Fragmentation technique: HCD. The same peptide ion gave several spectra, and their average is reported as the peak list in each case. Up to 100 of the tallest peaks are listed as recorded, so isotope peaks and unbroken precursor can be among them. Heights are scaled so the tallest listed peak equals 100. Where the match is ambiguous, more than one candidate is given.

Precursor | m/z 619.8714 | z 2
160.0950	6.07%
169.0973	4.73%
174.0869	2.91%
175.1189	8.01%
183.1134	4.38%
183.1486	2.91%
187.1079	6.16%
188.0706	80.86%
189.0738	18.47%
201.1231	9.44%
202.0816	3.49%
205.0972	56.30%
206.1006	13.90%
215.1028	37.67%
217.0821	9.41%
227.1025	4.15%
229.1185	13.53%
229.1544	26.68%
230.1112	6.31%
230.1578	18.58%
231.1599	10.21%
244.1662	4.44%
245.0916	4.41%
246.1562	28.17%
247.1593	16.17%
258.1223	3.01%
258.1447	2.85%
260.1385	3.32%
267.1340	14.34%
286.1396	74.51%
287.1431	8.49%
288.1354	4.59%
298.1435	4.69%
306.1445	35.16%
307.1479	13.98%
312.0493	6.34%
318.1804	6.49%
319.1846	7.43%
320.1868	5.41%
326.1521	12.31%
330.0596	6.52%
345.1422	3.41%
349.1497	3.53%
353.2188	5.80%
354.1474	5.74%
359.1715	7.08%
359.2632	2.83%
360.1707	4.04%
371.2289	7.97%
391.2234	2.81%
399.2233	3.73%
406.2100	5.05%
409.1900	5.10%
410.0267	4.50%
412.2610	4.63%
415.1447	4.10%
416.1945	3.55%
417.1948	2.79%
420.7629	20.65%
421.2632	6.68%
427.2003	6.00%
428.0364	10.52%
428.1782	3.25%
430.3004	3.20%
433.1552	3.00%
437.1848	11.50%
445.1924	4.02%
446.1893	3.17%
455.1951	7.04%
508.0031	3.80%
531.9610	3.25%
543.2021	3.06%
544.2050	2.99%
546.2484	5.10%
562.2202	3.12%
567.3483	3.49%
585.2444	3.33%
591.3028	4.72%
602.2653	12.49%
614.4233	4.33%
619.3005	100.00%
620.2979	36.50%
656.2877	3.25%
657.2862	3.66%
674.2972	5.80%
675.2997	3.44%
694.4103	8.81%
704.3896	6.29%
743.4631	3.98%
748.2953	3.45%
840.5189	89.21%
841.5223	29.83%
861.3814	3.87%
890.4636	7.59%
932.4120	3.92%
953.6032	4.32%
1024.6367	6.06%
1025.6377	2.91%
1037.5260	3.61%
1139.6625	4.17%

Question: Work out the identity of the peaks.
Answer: 359.2632 = y(3) | 430.3004 = y(4) | 614.4233 = y(6) | 743.4631 = y(7) | 840.5189 = y(8) | 420.7629 = y(8)++ | 953.6032 = y(9) | 1024.6367 = y(10) | 1139.6625 = y(11) | 215.1028 = b(2) | 286.1396 = b(3) | 399.2233 = b(4) | 229.1544 = y(2)-NH3 | 187.1079 = a(2) | 258.1447 = a(3) | 371.2289 = a(4) | 298.1435 = int(PEA) | 287.1431 = b(3) iso1 | 421.2632 = y(8)++ iso1 | 841.5223 = y(8) iso1 | 1025.6377 = y(10) iso1

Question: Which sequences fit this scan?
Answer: VDALPEALALVK
Confidence in the match: very strong, 99%

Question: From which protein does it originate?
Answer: D-galactose/methyl-galactoside binding periplasmic protein MglB (mglB, P0AEE5), residues 258 to 269.

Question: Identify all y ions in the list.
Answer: y3, y4, y6, y7, y8, y9, y10 and y11.